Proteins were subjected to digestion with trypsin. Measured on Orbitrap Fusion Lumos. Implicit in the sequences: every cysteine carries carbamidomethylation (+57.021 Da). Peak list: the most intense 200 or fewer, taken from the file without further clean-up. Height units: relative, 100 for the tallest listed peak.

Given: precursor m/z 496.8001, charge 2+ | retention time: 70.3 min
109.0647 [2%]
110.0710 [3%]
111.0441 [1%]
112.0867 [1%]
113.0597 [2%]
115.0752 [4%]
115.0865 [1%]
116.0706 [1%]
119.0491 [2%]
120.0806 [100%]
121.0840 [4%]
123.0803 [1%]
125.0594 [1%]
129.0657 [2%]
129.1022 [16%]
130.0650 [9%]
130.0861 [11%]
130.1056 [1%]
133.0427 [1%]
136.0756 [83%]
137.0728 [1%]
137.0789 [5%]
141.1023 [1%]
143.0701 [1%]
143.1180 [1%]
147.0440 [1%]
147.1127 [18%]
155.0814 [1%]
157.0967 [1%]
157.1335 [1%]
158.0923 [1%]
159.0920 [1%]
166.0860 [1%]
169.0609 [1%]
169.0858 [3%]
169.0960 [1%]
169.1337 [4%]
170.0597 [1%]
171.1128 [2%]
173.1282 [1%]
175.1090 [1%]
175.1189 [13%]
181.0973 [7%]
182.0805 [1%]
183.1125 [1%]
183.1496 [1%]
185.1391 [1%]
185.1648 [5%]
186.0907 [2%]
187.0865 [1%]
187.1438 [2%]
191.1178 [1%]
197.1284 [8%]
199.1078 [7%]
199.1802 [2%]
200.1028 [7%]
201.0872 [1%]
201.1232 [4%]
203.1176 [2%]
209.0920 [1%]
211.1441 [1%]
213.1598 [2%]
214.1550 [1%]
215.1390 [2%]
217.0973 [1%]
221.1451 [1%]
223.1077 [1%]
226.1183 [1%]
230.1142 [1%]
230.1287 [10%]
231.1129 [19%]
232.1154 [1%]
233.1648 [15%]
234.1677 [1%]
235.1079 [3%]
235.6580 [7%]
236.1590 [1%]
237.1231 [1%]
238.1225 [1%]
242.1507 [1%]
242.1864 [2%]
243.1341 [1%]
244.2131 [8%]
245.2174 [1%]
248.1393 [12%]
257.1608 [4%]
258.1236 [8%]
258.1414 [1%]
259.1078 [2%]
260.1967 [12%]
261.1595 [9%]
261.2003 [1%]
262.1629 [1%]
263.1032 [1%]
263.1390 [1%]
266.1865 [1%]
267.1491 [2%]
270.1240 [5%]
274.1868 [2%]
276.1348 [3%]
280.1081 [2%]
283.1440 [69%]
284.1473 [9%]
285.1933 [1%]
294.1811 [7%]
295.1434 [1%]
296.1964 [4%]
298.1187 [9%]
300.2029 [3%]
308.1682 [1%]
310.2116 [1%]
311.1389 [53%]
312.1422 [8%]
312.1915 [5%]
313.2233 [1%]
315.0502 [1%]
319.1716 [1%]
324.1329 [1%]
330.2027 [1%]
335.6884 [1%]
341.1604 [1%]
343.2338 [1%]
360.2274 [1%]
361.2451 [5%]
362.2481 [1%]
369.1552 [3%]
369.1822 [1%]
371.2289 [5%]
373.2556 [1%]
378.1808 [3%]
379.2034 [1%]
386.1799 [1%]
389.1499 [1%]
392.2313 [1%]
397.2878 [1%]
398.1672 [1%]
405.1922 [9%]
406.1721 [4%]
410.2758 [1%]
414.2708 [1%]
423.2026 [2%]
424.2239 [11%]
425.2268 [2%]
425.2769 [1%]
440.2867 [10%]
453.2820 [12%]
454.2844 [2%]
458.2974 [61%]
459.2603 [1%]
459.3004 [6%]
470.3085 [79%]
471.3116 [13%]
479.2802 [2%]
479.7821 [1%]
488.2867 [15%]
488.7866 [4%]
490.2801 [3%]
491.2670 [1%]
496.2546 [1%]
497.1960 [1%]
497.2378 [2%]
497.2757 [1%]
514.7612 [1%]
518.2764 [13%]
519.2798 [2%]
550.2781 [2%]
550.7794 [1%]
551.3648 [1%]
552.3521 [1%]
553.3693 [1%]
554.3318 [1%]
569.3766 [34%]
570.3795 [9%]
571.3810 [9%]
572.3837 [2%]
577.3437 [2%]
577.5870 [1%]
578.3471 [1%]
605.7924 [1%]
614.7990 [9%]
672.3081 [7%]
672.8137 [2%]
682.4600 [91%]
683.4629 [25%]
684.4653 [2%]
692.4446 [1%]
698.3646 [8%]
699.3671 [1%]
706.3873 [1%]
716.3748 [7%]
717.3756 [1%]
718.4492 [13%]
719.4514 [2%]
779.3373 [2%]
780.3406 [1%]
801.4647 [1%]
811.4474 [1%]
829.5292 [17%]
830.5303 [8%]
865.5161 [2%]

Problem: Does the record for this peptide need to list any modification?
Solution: Negative.

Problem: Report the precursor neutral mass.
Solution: 991.586 Da, which is the difference m/z − 1.00728 multiplied by 2.

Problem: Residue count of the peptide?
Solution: Its length is 8 residues.

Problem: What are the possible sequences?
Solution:
1) YFLVPVVR (99%)

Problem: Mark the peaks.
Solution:
immonium R-NH3	112.0867
immonium F	120.0806
immonium F isotope	121.0840
immonium Y	136.0756
immonium Y isotope	137.0789
y1-NH3	158.0923
int(VP-CO)	169.1337
y1	175.1189
int(LV-CO)	185.1648
int(VP)	197.1284
int(LV)	213.1598
int(FL-CO)	233.1648
int(FL-CO) isotope	234.1677
y4++	235.6580
y4++ isotope	236.1590
y2-NH3	257.1608
int(FL)	261.1595
int(FL) isotope	262.1629
y2	274.1868
a2	283.1440
a2 isotope	284.1473
y5++	285.1933
int(VPV)	296.1964
int(LVP)	310.2116
b2	311.1389
b2 isotope	312.1422
int(FLV)	360.2274
y3	373.2556
b3	424.2239
b3 isotope	425.2268
y4-NH3	453.2820
y4-NH3 isotope	454.2844
y4	470.3085
y4 isotope	471.3116
precursor-NH3++	488.2867
precursor-NH3++ isotope	488.7866
y5-NH3	552.3521
y5	569.3766
y5 isotope	570.3795
y6	682.4600
y6 isotope	683.4629
y6 2nd isotope	684.4653
y7	829.5292
y7 isotope	830.5303
Probable second peptide in the scan: QFFIPTIK (2+, m/z 497.29): y1 147.1127, y2 260.1967, b2 276.1348, y3 361.2451, b3 423.2026, y4 458.2974, y5 571.3810, y6 718.4492, y7 865.5161